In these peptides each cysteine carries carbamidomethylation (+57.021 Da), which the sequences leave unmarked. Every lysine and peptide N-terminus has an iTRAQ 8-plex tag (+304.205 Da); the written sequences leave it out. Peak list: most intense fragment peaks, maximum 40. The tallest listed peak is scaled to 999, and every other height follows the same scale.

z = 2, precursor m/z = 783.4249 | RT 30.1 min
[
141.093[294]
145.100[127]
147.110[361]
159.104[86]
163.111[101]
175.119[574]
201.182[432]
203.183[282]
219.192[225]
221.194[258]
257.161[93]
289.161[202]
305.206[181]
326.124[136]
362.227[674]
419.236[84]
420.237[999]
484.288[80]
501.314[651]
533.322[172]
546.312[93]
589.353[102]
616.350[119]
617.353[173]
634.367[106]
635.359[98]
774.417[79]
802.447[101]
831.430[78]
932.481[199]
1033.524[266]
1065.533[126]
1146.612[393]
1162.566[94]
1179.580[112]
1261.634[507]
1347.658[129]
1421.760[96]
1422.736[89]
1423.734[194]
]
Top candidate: DLTTQSDNIVR
Est. probability: 99%
Monoisotopic mass: 1564.8364 Da | Error: -0.7 ppm | Matched intensity: 44% | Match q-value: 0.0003 | Observed mass: 1564.835 Da | Residues whose order the peaks leave open: Q5-D7, I9-V10
Marked peaks: 175.119: y1+, 501.314: y4+, 831.430: y7+, 932.481: y8+, 1033.524: y9+, 1146.612: y10+, 420.237: b1+, 533.322: b2+, 634.367: b3+, 1065.533: b7+, 1179.580: b8+, 257.161: y2-NH3+, 484.288: y4-NH3+, 1162.566: b8-NH3+, 774.417: precursor-H2O++

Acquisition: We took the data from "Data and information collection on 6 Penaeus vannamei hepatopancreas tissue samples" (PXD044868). Organism of origin: Penaeus vannamei. Enzymatic digestion was performed using trypsin. Instrument used: Q Exactive HF.